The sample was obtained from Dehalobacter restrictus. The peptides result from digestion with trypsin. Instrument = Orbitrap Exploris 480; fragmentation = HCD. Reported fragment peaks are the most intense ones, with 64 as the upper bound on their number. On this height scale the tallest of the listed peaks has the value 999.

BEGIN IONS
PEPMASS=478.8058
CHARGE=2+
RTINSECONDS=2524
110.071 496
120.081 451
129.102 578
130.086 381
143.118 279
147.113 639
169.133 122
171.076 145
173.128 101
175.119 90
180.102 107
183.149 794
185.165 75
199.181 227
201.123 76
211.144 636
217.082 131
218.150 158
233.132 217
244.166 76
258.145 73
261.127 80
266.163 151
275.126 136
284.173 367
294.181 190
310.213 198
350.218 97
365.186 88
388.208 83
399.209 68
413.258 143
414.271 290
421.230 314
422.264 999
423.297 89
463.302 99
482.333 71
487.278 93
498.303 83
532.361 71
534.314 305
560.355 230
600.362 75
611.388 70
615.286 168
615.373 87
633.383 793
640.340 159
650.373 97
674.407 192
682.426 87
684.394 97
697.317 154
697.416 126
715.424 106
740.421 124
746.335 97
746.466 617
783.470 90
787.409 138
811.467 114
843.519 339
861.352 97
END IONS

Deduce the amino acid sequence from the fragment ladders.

The neutral mass calculated from the precursor m/z 478.8058 and charge 2+ is 955.597 Da.

In the y series, reading runs from the C-terminus and begins at water plus a proton (19.018):
y1 147.113: +128.095 = K
y2 284.173: +137.060 = H
y3 421.230: +137.057 = H
y4 534.314: +113.084 = L/I
y5 633.383: +99.069 = V
y6 746.466: +113.083 = L/I
y7 843.519: +97.053 = P
Interval from the last y ion to the full peptide (MH+): 113.09 = L/I

Series: b; read from: N-terminus; start: a proton (1.007):
b2 211.144: +210.137 = maybe L/I + P; order not shown
b4 423.297: +212.153 = maybe L/I + V; order not shown

matched_peptide = IPLVIHHK; calculated_mass = 955.597 Da. Telling L from I takes more than these masses.

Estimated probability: 0.99
Fragment ions: {"110.071": "imm. H", "129.102": "y1-H2O", "130.086": "y1-NH3", "147.113": "y1", "183.149": "a2", "211.144": "b2", "266.163": "y2-H2O", "275.126": "int HH", "284.173": "y2", "310.213": "int PLV", "350.218": "int VIH", "388.208": "int IHH", "421.230": "y3", "422.264": "y7^2+", "423.297": "b4", "463.302": "int LVIH", "487.278": "int VIHH", "534.314": "y4", "560.355": "int PLVIH", "633.383": "y5", "697.416": "int PLVIHH", "746.466": "y6", "843.519": "y7"}
Another precursor seems to contribute: RLVEIAEK, charge 2, m/z 479.29; its peaks: b4 498.303, b5 611.388, b6 682.426, b7 811.467